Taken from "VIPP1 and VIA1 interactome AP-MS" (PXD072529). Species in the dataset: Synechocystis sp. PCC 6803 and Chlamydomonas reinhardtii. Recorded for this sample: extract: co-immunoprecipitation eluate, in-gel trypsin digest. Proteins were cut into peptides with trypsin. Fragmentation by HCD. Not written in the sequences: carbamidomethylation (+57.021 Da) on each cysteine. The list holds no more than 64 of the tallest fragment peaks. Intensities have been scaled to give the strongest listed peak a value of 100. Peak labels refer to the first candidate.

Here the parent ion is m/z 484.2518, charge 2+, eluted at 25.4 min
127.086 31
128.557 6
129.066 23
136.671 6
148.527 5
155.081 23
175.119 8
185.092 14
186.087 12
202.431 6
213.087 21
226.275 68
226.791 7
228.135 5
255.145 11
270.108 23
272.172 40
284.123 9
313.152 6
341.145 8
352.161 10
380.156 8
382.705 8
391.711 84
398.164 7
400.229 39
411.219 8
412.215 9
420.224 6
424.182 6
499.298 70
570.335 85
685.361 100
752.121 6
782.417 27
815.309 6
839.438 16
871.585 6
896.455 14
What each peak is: 685.361 = y6 | 570.335 = y5 | 391.711 = y7++ | 499.298 = y4 | 272.172 = y2 | 400.229 = y3 | 127.086 = internal GP-CO | 782.417 = y7 | 270.108 = internal GPD | 129.066 = b2 | 155.081 = internal GP | 213.087 = internal PD | 839.438 = y8 | 185.092 = internal PD-CO | 896.455 = y9 | 186.087 = b3 | 255.145 = y2-NH3 | 284.123 = internal PDA | 380.156 = b5-H2O | 341.145 = internal GPDA | 175.119 = y1 | 382.705 = y7-H2O++ | 411.219 = y8-H2O++ | 398.164 = b5 | 420.224 = y8++ | 228.135 = internal VQ
Ranked matches: {"AGGPDAVQPR": "99%"}
Modifications: none
Intensity explained: 83%
Backbone bonds with an ion: 9 of 9
Observed mass: 966.489 Da
Residues whose order the peaks leave open: none